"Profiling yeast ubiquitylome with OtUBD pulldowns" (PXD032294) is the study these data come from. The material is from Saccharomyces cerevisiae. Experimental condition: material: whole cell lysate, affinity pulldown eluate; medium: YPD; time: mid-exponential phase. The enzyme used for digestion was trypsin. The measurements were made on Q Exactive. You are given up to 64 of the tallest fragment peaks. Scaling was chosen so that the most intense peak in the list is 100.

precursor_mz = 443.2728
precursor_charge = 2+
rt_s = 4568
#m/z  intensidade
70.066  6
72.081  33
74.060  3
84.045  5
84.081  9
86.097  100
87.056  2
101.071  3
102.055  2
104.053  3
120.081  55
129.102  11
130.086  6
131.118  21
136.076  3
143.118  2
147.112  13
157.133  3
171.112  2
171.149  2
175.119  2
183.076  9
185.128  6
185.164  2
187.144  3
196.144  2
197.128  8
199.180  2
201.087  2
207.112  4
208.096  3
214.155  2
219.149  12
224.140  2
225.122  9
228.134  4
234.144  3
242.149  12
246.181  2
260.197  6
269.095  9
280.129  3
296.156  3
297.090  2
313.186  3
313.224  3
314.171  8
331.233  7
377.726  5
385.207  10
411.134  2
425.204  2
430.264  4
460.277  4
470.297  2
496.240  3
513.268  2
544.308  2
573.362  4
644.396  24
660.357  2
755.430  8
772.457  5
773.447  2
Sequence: LQALEAIK, probability 99%
PTMs: none | Elemental formula: C40H72N10O12 | Calculated monoisotopic mass: 884.5331 Da | Mass error: -2.3 ppm | Bond coverage: 7 of 7 | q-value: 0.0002 | Protein: Ribosome maturation protein SDO1 (SDO1, Q07953) | Organism: Saccharomyces cerevisiae | Observed mass: 884.531 Da
Labelled peaks:
y1 147.112
y2 260.197
y3 331.233
y4 460.277
y5 573.362
y6 644.396
y7 772.457
b2 242.149
b3 313.186
y1-H2O 129.102
y1-NH3 130.086
y3-H2O 313.224
y7-NH3 755.430
y7-H2O++ 377.726
b2-H2O 224.140
b2-NH3 225.122
a2 214.155
internal AL-CO 157.133
internal EA-H2O 183.076
internal AL 185.128
internal EA 201.087
internal ALE 314.171
internal ALEA 385.207
immonium E-H2O 84.045
immonium K-NH3 84.081
immonium L/I 86.097
immonium Q 101.071
immonium E 102.055